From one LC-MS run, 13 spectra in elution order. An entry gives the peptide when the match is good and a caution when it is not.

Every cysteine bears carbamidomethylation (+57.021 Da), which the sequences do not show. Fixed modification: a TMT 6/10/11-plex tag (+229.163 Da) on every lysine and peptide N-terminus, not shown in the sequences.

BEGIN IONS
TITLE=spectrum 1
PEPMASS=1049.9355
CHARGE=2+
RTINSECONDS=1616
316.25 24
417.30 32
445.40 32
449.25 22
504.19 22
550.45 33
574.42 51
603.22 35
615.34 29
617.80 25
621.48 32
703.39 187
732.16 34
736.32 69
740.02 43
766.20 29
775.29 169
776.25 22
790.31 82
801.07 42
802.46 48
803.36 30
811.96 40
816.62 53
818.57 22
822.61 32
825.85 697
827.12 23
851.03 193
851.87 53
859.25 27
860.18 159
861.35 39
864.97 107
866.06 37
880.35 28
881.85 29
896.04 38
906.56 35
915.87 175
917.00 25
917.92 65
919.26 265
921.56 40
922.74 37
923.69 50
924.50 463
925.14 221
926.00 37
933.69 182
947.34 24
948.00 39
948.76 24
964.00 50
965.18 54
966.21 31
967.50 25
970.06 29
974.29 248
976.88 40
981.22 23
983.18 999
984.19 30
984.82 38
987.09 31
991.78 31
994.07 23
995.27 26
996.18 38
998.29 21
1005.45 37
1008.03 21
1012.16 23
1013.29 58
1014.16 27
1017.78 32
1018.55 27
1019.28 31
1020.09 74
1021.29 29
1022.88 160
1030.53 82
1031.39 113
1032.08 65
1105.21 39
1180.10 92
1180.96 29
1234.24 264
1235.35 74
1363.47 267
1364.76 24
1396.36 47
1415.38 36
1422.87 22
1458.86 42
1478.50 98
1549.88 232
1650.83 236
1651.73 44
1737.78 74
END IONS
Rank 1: SQEESEEGEEDATSEVD - near certain
Mass error: +0.8 ppm
Explained intensity: 27%
Organism: Homo sapiens
Observed mass: 2097.856 Da
Annotation: 449.25: y4 | 736.32: y7 | 864.97: y8 | 1180.10: y11 | 1396.36: y13 | 703.39: b4 | 790.31: b5 | 919.26: b6 | 1234.24: b9 | 1363.47: b10 | 1478.50: b11 | 1650.83: b13 | 1737.78: b14 | 603.22: y6-H2O | 1030.53: b7-H2O | 1031.39: b7-NH3 | 417.30: a2 | 866.06: y8 M+1 | 1180.96: y11 M+1 | 1235.35: b9 M+1 | 1651.73: b13 M+1

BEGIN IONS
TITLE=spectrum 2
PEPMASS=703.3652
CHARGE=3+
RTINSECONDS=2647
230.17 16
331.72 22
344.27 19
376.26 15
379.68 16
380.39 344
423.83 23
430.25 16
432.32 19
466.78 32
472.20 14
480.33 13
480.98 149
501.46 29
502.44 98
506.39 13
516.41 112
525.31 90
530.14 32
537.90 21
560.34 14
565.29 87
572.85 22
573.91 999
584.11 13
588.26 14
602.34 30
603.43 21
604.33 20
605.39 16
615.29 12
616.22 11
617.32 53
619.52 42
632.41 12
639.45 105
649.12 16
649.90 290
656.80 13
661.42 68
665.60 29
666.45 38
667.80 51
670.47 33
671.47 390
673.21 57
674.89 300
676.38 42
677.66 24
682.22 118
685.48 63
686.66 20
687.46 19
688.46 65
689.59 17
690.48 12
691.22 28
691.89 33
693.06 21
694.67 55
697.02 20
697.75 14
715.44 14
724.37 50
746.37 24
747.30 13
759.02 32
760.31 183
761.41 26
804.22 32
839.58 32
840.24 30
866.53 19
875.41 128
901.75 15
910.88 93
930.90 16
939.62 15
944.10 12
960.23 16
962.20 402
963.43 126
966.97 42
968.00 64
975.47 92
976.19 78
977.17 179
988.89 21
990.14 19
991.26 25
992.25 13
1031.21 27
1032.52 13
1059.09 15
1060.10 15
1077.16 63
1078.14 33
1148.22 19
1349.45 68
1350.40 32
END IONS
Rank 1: KGDSNAN[Deamidated]SDVCAAALR - near certain
Mass error: +0.2 ppm
Explained intensity: 46%
Organism: Homo sapiens
Observed mass: 2107.074 Da
Annotation: 661.42: y6 | 760.31: y7 | 962.20: y9 | 1349.45: y13 | 380.39: b3++ | 423.83: b4++ | 480.98: b5++ | 516.41: b6++ | 573.91: b7++ | 617.32: b8++ | 674.89: b9++ | 804.22: b11++ | 910.88: b14++ | 875.41: y8 or b13++ | 1350.40: y13 M+1

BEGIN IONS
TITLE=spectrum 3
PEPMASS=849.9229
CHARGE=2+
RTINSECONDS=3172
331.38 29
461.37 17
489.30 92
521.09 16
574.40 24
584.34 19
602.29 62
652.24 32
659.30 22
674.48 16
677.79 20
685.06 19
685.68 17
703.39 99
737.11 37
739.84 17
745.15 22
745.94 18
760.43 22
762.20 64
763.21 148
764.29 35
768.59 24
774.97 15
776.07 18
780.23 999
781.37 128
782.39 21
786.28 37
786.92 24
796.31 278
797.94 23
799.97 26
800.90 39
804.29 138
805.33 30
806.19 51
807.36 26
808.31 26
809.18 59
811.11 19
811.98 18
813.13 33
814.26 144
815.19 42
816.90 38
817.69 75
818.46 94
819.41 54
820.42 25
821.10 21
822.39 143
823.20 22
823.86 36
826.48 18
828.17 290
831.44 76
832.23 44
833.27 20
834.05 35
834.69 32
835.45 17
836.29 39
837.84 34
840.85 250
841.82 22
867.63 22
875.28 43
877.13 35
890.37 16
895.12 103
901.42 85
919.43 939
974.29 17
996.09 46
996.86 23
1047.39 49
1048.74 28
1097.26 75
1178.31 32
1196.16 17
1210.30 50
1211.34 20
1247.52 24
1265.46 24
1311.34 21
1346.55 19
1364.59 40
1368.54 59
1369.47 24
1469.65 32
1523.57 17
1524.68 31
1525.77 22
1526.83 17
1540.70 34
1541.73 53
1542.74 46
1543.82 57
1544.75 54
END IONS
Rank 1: TGTLTTN[Deamidated]QMSVCR - near certain
Mass error: +1.9 ppm
Explained intensity: 55%
Observed mass: 1697.831 Da
Annotation: 652.24: y5 | 780.23: y6 | 895.12: y7 | 1097.26: y9 | 1368.54: y12 | 489.30: b3 | 602.29: b4 | 703.39: b5 | 804.29: b6 | 919.43: b7 | 1047.39: b8 | 1265.46: b10 | 1364.59: b11 | 1524.68: b12 | 762.20: y6-H2O | 763.21: y6-NH3 | 786.28: b6-H2O | 901.42: b7-H2O | 1247.52: b10-H2O | 574.40: a4 | 840.85: precursor-H2O++ | 764.29: y6-NH3 M+1 | 781.37: y6 M+1 | 805.33: b6 M+1 | 1369.47: y12 M+1 | 1525.77: b12 M+1

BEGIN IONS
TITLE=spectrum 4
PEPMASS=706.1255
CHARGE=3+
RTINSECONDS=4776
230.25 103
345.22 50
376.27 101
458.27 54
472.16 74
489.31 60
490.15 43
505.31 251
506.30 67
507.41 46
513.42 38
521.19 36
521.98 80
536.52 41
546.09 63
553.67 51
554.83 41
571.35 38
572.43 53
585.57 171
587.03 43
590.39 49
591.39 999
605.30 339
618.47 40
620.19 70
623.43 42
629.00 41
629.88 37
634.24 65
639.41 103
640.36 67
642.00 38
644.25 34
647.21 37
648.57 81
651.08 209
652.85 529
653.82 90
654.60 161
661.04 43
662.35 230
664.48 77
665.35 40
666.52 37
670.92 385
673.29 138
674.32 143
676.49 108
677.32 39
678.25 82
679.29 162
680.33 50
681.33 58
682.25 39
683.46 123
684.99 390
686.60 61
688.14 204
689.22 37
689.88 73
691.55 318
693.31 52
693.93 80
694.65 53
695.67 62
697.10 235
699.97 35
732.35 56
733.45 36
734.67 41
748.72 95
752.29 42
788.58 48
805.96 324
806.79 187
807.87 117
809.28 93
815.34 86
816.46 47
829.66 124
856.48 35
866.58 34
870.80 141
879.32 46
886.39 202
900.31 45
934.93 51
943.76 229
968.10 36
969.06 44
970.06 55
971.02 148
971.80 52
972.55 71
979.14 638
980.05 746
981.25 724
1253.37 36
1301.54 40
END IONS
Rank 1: DIKPIIKDEK selected as M+1 - very likely
Explained intensity: 23%
Organism: Homo sapiens
Observed mass: 2115.355 Da (M+1 peak)
Annotation: 376.27: y1 | 505.31: y2 | 546.09: y5++ | 651.08: y7++ | 829.66: y8++ | 886.39: y9++ | 591.39: y9+++ | 345.22: b1 | 458.27: b2 | 815.34: b3 | 513.42: b5++ | 748.72: b7++ | 805.96: b8++ | 870.80: b9++ | 506.30: y2 M+1 | 816.46: b3 M+1

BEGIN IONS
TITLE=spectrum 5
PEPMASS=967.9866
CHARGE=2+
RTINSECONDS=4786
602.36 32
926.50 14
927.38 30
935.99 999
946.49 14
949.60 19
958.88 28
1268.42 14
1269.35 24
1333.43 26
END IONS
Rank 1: GVSEPLM[Oxidation]ENGSGAWVR selected as M+1 - toss-up; GVSEP[Oxidation]LMENGSGAWVR selected as M+1 - long shot
The site of the modification is ambiguous.
Observed mass: 1933.959 Da (M+1 peak)
Annotation (best match): 602.36: b4

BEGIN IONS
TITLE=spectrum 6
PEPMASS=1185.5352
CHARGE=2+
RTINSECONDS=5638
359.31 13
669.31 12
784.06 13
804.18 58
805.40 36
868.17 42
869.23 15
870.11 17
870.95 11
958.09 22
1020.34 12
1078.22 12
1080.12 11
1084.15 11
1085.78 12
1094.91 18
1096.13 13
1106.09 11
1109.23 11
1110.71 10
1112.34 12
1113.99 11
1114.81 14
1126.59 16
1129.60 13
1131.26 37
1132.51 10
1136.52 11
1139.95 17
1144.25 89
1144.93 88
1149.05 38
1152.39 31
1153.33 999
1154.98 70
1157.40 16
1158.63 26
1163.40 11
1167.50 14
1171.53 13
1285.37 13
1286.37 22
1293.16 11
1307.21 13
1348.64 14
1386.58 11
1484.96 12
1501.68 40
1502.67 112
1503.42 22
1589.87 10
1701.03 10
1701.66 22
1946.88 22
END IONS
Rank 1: EYFNSSTNLTDSCM[Oxidation]DLAR selected as M+1 - likely
Observed mass: 2369.056 Da (M+1 peak)
Annotation: 868.17: y7 | 1501.68: b11 | 1144.25: a8 | 869.23: y7 M+1

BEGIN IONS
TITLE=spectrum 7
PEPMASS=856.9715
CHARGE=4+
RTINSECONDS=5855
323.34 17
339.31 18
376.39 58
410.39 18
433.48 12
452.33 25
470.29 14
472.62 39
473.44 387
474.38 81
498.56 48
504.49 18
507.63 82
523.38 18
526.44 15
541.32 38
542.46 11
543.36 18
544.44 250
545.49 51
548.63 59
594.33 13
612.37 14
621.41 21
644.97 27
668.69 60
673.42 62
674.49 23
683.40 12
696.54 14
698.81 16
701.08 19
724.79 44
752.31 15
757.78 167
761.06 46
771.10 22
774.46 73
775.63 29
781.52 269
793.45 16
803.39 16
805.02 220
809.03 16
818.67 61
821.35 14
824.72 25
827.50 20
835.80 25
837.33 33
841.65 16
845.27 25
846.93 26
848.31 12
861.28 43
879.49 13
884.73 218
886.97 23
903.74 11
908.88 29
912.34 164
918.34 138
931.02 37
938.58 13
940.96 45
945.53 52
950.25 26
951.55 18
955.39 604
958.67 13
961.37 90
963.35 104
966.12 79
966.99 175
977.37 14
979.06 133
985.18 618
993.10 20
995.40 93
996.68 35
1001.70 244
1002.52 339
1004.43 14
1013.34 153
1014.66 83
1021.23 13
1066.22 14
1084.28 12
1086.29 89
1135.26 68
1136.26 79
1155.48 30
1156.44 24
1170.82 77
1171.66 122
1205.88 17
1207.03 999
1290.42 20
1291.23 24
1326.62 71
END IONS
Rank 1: ALQRPSAAAPQAEN[Deamidated]GPAAAPAVAAPAATEAPK - very likely
Mass error: +1.5 ppm
Explained intensity: 35%
Organism: Homo sapiens
Observed mass: 3423.857 Da
Annotation: 376.39: y1 | 473.44: y2 | 544.44: y3 | 673.42: y4 | 774.46: y5 | 507.63: y8++ | 761.06: b13++ | 931.02: b17++ | 966.99: b18++ | 1002.52: b19++ | 1086.29: b21++ | 1207.03: b24++ | 827.50: y6-H2O | 474.38: y2 M+1 | 545.49: y3 M+1 | 674.49: y4 M+1 | 775.63: y5 M+1

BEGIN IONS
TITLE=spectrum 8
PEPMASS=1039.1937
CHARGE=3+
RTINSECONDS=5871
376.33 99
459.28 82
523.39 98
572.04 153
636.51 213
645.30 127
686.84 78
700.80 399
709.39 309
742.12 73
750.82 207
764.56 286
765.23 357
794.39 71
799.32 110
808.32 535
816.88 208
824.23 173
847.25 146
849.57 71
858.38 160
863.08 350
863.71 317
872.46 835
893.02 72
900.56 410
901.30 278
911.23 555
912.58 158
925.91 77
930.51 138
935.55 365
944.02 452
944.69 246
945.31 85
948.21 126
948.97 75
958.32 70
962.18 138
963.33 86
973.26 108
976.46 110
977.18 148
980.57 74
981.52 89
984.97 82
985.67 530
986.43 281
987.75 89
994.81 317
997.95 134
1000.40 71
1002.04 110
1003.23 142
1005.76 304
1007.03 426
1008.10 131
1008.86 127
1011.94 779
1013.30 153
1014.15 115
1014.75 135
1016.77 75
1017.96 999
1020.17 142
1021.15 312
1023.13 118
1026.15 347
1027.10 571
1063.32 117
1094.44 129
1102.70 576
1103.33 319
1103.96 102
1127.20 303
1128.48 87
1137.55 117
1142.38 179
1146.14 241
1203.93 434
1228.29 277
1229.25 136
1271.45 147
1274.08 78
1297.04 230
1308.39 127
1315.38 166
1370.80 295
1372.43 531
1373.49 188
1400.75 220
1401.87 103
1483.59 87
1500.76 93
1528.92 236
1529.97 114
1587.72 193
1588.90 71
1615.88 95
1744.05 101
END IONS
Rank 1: KIAELEEEQSQGSTTN[Deamidated]SDWM[Oxidation]K - very likely
Mass error: -1.4 ppm
Explained intensity: 47%
Organism: Homo sapiens
Observed mass: 3114.559 Da
Annotation: 709.39: y3 | 824.23: y4 | 911.23: y5 | 1026.15: y6 | 1127.20: y7 | 1228.29: y8 | 1315.38: y9 | 1372.43: y10 | 686.84: y10++ | 750.82: y11++ | 794.39: y12++ | 858.38: y13++ | 987.75: y15++ | 900.56: b4 | 1142.38: b6 | 572.04: b6++ | 1271.45: b7 | 636.51: b7++ | 1400.75: b8 | 700.80: b8++ | 765.23: b9++ | 1615.88: b10 | 808.32: b10++ | 872.46: b11++ | 901.30: b12++ | 944.69: b13++ | 994.81: b14++ | 1102.70: b16++ | 1203.93: b18++ | 1297.04: b19++ | 1370.80: b20++ | 799.32: b10-H2O++ | 935.55: b13-H2O++ | 1137.55: b17-H2O++ | 1500.76: a9 or y11 | 1229.25: y8 M+1 | 1373.49: y10 M+1 | 1401.87: b8 M+1

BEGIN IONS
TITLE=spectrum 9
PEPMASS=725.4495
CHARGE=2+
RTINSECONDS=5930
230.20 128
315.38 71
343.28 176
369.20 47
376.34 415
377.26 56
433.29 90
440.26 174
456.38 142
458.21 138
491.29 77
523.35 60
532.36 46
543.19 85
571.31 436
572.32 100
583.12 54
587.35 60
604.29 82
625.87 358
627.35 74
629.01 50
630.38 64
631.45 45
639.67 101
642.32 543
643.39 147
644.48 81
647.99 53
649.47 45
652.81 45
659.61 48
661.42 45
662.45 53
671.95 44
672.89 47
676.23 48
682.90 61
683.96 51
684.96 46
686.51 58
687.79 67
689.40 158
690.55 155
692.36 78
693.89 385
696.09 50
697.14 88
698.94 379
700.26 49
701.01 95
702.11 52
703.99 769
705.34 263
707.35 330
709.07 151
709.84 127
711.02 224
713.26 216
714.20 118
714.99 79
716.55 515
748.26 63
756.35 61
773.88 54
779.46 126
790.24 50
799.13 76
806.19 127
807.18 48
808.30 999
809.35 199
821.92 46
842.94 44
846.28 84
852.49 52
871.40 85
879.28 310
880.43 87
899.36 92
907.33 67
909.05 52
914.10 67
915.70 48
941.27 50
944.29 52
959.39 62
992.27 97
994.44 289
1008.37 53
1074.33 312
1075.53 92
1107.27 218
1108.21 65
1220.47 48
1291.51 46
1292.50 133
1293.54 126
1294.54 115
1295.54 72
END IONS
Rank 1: IISTTTLN[Deamidated]K - near certain
Mass error: -0.8 ppm
Explained intensity: 21%
Organism: Homo sapiens
Observed mass: 1448.884 Da
Annotation: 376.34: y1 | 491.29: y2 | 604.29: y3 | 705.34: y4 | 806.19: y5 | 907.33: y6 | 994.44: y7 | 343.28: b1 | 456.38: b2 | 543.19: b3 | 846.28: b6 | 959.39: b7 | 1074.33: b8 | 587.35: y3-NH3 | 716.55: precursor-H2O++ | 377.26: y1 M+1 | 807.18: y5 M+1

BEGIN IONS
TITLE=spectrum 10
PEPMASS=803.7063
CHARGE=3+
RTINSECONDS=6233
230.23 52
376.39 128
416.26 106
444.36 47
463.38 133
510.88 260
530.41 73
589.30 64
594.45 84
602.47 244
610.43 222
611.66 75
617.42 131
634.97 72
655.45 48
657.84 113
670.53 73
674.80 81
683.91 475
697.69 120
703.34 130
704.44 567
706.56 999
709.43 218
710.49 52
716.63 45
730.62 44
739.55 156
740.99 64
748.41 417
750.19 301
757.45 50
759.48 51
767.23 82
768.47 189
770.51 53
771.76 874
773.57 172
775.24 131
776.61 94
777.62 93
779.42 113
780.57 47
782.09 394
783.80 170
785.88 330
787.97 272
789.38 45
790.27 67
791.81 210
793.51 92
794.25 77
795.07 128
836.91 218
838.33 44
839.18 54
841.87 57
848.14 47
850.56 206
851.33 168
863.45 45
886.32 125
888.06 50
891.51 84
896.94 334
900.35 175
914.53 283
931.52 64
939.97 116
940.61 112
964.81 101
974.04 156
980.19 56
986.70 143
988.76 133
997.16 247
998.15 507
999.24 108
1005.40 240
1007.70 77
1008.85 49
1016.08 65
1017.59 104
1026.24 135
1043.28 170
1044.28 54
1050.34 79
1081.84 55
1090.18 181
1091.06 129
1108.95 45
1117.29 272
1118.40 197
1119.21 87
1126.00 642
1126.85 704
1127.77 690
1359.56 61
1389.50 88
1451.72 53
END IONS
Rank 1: WNSPAEEGSSDCEVFSK and a sodium ion in place of a proton (+21.982 Da), position not fixed by the fragments - very likely
Organism: Homo sapiens
Observed mass: 2408.097 Da
Annotation: 376.39: y1 | 463.38: y2 | 610.43: y3 | 709.43: y4 | 655.45: y9++ | 683.91: y10++ | 748.41: y11++ | 896.94: y14++ | 940.61: y15++ | 416.26: b1 | 530.41: b2 | 617.42: b3 | 914.53: b6 | 594.45: b9++ | 706.56: b11++ | 900.35: b14++ | 974.04: b15++ | 1017.59: b16++ | 739.55: y11-H2O++ | 888.06: y14-H2O++ | 931.52: y15-H2O++ | 768.47: b5-NH3 | 841.87: b13-H2O++ | 891.51: b14-H2O++ | 589.30: a3 | 757.45: a5 | 710.49: y4 M+1

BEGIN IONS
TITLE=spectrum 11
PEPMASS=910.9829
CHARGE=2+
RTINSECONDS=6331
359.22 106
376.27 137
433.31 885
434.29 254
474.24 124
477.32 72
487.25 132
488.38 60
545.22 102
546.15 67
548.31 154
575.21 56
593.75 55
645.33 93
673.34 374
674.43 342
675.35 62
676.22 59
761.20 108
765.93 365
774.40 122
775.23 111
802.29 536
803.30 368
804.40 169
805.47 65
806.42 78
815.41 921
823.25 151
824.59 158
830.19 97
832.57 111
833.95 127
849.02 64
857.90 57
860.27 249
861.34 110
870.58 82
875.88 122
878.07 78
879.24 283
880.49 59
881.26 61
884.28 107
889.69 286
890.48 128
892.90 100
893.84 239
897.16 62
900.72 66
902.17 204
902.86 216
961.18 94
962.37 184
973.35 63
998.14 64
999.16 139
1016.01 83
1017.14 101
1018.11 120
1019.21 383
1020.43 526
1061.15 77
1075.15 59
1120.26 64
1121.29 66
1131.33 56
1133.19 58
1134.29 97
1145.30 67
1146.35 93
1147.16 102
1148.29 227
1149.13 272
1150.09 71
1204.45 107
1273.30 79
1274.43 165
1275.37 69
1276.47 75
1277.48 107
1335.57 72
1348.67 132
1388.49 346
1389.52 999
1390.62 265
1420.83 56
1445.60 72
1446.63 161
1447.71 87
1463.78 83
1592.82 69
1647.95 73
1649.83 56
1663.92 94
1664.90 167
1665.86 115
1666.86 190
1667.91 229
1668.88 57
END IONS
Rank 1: EQWEPVFQN[Deamidated]GK - near certain
Mass error: +0.1 ppm
Explained intensity: 27%
Organism: Homo sapiens
Observed mass: 1819.951 Da
Annotation: 376.27: y1 | 433.31: y2 | 548.31: y3 | 823.25: y5 | 1019.21: y7 | 1148.29: y8 | 487.25: b2 | 673.34: b3 | 802.29: b4 | 1145.30: b7 | 1388.49: b9 | 806.42: y5-NH3 | 1131.33: y8-NH3 | 881.26: b5-H2O | 645.33: a3 | 774.40: a4 | 359.22: b1 or y1-NH3 | 902.17: precursor-H2O++ | 434.29: y2 M+1

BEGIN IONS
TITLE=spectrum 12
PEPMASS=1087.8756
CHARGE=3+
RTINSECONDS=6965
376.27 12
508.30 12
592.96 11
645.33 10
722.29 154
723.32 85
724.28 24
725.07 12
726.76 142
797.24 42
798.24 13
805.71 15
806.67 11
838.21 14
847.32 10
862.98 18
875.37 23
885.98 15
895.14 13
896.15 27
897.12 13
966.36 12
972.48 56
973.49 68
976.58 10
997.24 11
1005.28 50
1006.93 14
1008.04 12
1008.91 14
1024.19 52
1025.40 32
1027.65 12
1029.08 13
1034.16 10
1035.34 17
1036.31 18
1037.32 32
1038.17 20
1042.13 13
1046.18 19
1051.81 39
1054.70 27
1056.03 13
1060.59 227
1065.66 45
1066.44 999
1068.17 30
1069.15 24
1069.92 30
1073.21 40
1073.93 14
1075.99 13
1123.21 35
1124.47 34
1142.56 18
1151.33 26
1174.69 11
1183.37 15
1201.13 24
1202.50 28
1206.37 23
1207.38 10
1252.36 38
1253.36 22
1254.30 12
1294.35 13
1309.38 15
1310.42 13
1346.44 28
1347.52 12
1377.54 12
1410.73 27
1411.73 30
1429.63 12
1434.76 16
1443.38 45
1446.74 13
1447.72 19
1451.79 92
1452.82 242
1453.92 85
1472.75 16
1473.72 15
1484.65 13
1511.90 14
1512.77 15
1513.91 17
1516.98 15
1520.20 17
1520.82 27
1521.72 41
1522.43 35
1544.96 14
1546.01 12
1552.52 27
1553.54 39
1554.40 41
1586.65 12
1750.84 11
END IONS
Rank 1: FMCEVQVEGYNYTGM[Oxidation]GNSTNKK selected as M+1 - near certain
Explained intensity: 15%
Organism: Homo sapiens
Observed mass: 3260.605 Da (M+1 peak)
Annotation: 1206.37: y7 | 1410.73: y9 | 797.24: b4 | 896.15: b5 | 1024.19: b6 | 1123.21: b7 | 1252.36: b8 | 875.37: b12++ | 1060.59: y15-H2O++ | 798.24: b4 M+1 | 897.12: b5 M+1 | 1207.38: y7 M+1 | 1253.36: b8 M+1 | 1411.73: y9 M+1

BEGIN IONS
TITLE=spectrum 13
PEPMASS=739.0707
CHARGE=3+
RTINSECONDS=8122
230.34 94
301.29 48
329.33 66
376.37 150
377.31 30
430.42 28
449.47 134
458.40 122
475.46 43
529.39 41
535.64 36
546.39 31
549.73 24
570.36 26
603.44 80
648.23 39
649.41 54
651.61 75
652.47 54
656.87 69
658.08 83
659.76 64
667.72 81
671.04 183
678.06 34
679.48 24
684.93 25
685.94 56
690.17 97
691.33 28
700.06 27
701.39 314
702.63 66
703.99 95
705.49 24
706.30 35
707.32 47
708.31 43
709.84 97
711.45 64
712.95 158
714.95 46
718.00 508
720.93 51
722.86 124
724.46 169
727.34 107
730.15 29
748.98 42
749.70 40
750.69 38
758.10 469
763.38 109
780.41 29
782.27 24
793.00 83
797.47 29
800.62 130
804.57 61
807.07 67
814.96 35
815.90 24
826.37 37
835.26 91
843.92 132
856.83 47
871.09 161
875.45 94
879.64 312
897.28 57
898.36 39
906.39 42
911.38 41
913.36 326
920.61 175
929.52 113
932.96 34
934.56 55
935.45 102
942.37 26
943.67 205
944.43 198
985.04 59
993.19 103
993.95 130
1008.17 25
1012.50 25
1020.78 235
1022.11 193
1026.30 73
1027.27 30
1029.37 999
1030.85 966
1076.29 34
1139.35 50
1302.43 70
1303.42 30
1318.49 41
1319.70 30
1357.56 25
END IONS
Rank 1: none found
Observed mass: 2214.190 Da

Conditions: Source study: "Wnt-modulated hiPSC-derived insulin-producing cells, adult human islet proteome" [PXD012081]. Sample origin: Homo sapiens. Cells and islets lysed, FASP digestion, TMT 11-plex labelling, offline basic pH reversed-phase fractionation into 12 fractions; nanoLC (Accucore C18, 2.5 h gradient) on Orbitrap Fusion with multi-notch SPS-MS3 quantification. Conditions of this sample: run type: fraction series; material: hiPSC-derived pancreatic endocrine cells and adult pancreatic islets (mixed in TMT pool); extract: basic pH reversed-phase peptide fraction. The peptides result from digestion with trypsin. Spectra were acquired by CID fragmentation; the instrument was Orbitrap Fusion. Fragment tolerance: 0.5 m/z.